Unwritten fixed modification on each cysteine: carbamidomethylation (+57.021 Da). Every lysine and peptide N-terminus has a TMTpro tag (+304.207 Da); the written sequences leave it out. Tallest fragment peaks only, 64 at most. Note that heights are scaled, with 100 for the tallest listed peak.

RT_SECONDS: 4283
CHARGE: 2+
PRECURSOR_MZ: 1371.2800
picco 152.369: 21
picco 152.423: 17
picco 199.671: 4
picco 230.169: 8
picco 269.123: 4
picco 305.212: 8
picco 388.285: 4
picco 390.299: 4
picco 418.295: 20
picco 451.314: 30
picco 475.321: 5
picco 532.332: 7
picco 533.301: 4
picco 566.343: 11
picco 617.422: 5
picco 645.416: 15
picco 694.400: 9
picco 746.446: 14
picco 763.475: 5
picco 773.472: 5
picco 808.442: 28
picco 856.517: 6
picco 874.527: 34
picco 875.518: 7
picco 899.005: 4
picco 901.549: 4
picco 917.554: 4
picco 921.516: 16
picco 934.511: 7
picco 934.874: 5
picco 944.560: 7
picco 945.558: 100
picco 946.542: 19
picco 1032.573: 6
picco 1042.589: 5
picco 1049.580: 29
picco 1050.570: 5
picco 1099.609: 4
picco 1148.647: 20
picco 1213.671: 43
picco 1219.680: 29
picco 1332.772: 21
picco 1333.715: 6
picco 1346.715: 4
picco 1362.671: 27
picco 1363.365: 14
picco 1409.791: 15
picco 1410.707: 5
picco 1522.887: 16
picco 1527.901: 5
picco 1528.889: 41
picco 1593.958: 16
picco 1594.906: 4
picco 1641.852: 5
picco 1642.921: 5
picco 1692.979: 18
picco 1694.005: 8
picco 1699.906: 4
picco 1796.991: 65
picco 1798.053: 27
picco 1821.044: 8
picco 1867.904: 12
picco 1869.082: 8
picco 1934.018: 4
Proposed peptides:
- LGGLTQAPGNPVLAVQINQDK (confidence 98%)
Modifications: only the fixed ones | Elemental formula: C109[13C]14H207N29[15N]4O36 | Monoisotopic mass: 2740.5733 Da | Error: -10.1 ppm | Share of listed intensity explained: 68% | Backbone bonds with an ion: 17 of 20 | Order taken from the database: T5-Q6, P8-G9, P11-V12
Peak annotations: 945.558 -> b7; 1796.991 -> y14; 1213.671 -> b10; 1528.889 -> y11; 874.527 -> b6; 451.314 -> y1; 1049.580 -> y6; 1219.680 -> y8; 808.442 -> y4; 1332.772 -> y9; 1148.647 -> y7; 418.295 -> b1; 1692.979 -> b15; 1522.887 -> b13; 921.516 -> y5; 1409.791 -> b12; 645.416 -> b4; 566.343 -> y2; 694.400 -> y3; 305.212 -> cleaved tag; 1821.044 -> b16; 934.511 -> y15++; 532.332 -> b3; 856.517 -> b6-H2O; 475.321 -> b2; 617.422 -> a4; 1642.921 -> y12; 269.123 -> internal PGN; 390.299 -> a1; 899.005 -> y14++

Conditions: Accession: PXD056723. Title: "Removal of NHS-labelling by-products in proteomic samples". Species listed for the study: Homo sapiens and Bos taurus. Sample details: strain: Expi293; material: cell line tryptic peptides; treatment: Tris quench. Protease: trypsin. The mass spectrometer used was Orbitrap Ascend, with HCD as the fragmentation method.